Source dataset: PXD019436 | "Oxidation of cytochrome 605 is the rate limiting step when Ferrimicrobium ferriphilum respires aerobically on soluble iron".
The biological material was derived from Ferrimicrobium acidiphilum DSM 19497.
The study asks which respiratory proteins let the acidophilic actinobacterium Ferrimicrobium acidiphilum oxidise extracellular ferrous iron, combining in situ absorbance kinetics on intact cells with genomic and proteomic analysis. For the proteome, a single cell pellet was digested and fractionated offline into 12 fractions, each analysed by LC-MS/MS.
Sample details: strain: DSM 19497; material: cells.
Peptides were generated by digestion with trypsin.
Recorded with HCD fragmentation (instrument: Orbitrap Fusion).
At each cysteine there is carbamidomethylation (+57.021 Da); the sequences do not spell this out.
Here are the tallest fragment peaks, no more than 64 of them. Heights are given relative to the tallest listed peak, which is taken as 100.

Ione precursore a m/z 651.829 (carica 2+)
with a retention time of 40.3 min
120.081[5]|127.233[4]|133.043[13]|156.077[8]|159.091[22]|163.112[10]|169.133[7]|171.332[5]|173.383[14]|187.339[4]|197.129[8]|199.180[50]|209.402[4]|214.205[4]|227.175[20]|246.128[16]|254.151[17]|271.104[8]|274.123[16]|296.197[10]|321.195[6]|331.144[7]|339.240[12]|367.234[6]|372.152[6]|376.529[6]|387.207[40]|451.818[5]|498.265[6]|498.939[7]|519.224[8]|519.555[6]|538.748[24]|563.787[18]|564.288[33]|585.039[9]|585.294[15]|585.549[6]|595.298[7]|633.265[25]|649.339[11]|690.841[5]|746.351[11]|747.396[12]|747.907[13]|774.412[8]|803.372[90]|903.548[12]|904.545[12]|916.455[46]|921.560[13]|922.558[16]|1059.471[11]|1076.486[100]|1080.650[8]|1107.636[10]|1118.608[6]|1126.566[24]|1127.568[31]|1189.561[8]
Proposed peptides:
#1 IICLGLNFTDH: 99%
Mods: only the fixed ones | Calculated monoisotopic mass: 1301.6438 Da | Share of listed intensity explained: 54% | Backbone bonds with an ion: 10 of 10 | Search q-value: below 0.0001 | Precursor neutral mass: 1301.643 Da | Specificity: one end was not made by the enzyme | Order not shown by the fragments: none
What each peak is: 156.077 y1, 271.104 y2, 372.152 y3, 519.224 y4, 633.265 y5, 746.351 y6, 803.372 y7, 916.455 y8, 1076.486 y9, 538.748 y9 2+, 1189.561 y10, 227.175 b2, 387.207 b3, 1059.471 y9-NH3, 199.180 a2, 246.128 int IC-CO, 274.123 int IC, 331.144 int CLG, 120.081 imm(F), 133.043 imm(C(cam))